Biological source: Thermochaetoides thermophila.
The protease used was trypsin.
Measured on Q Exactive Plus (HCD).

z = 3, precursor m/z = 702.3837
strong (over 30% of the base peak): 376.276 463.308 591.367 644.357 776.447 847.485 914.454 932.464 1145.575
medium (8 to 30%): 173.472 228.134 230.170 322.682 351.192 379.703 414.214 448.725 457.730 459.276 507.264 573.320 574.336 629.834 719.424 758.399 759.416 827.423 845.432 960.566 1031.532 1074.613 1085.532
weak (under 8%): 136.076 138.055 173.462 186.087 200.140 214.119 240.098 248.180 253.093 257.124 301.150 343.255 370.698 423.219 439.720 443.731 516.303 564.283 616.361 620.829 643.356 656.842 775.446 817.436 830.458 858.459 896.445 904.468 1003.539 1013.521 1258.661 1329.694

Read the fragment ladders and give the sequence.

The precursor at m/z 702.3837, charge 3+, has a neutral mass of 2104.129 Da.

y-ion series, C-terminus onward, starting at 19.018 (water plus a proton):
y1 376.276: +357.258 = K(+229.16)
y2 463.308: +87.032 = S
y3 591.367: +128.059 = Q
y4 719.424: +128.057 = Q
y5 776.447: +57.023 = G
y6 847.485: +71.038 = A
y7 960.566: +113.081 = L/I
y8 1074.613: +114.047 = N
The last y ion falls 1030.52 short of MH+, which corresponds to an unassigned stretch

b ions: N-terminus first, starting mass one proton (1.007):
b 459.276: +458.269 = possibly Q + T, after taking off the terminal +229.16
b 516.303: +57.027 = G
b 573.320: +57.017 = G
b 644.357: +71.037 = A
b 758.399: +114.042 = perhaps N, or G + G
b 845.432: +87.033 = S
b 932.464: +87.032 = S
b 1031.532: +99.068 = V
b 1145.575: +114.043 = N
b 1258.661: +113.086 = L/I
b 1329.694: +71.033 = A

Sequence with mass gaps: <gap 458.269>GGA<gap 114.042>SSVNLAGQQSK[TMT6plex]. Read L as L or I.

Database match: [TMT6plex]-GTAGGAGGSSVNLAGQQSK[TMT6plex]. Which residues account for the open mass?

[TMT6plex]-GTA accounts for the 458.269 gap (calc. 458.269).
GG accounts for the 114.042 gap (calc. 114.043).
Its calculated mass is 2104.128 Da, and the precursor gives 2104.129.

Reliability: 0.99
Annotation: 376.276 -> y1, 463.308 -> y2, 591.367 -> y3, 719.424 -> y4, 776.447 -> y5, 847.485 -> y6, 960.566 -> y7, 1074.613 -> y8, 459.276 -> b3, 516.303 -> b4, 573.320 -> b5, 644.357 -> b6, 758.399 -> b8, 845.432 -> b9, 932.464 -> b10, 1031.532 -> b11, 1145.575 -> b12, 1258.661 -> b13, 1329.694 -> b14, 574.336 -> y3-NH3, 759.416 -> y5-NH3, 830.458 -> y6-NH3, 827.423 -> b9-H2O, 914.454 -> b10-H2O, 1013.521 -> b11-H2O, 616.361 -> a6, 817.436 -> a9, 904.468 -> a10, 1003.539 -> a11, 186.087 -> internal GQ, 200.140 -> internal NL-CO, 214.119 -> internal VN, 228.134 -> internal NL, 257.124 -> internal QQ, 301.150 -> internal SVN, 230.170 -> intact tag